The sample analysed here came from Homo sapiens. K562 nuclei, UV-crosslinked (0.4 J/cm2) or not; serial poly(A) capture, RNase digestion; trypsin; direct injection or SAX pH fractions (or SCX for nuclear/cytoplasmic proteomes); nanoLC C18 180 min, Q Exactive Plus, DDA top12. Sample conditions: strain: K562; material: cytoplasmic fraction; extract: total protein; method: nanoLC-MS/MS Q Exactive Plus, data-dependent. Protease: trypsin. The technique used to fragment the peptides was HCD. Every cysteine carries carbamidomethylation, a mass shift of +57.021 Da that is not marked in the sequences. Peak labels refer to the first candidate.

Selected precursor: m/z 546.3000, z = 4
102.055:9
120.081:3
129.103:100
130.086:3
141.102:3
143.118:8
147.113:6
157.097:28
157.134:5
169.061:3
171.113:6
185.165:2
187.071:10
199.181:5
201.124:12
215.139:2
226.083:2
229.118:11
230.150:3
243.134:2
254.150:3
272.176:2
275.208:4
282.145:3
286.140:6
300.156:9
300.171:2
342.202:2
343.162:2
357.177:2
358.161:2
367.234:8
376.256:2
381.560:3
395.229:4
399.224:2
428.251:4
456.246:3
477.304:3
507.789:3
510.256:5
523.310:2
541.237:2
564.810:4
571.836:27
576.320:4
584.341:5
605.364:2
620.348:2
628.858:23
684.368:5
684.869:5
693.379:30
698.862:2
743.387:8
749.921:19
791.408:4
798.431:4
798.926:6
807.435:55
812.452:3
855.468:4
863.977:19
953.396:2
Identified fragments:
  147.113 y1+ +K
  275.208 y2+ +K
  376.256 y3+ +T
  477.304 y4+ +T
  605.364 y5+ +Q
  523.310 y9++
  571.836 y10++ +P
  381.560 y10+++
  628.858 y11++ +N
  693.379 y12++ +E
  749.921 y13++ +I
  807.435 y14++ +D
  863.977 y15++ +I
  576.320 y15+++
  157.097 b2+ +GV
  286.140 b3+ +E
  343.162 b4+ +G
  456.246 b5+ +L
  130.086 y1-NH3+
  230.150 y4-H2O++
  620.348 y11-NH3++
  684.869 y12-NH3++
  798.431 y14-H2O++
  798.926 y14-NH3++
  855.468 y15-NH3++
  129.103 a2+
  428.251 a5+
  143.118 int GL-CO
  169.061 int EG-H2O
  171.113 int GL
  187.071 int EG
  201.124 int VE-CO
  215.139 int IE-CO
  229.118 int VE
  243.134 int IE
  282.145 int EGL-H2O
  300.156 int EGL
  342.202 int LID
  357.177 int IEN
  358.161 int DIE
  399.224 int VEGL
  102.055 imm(E)
Leading candidate: GVEGLIDIENPNRVAQTTKK
Chance of being right: 99%
Not ruled out: none
Modifications: none | Chemical formula: C93H160N28O32 | Monoisotopic mass: 2181.1753 Da | Precursor error: -2.0 ppm | Explained intensity: 85% | From protein: 28 kDa heat- and acid-stable phosphoprotein (PDAP1, Q13442) | Neutral mass: 2181.171 Da | Order taken from the database: G1-V2, N12-A15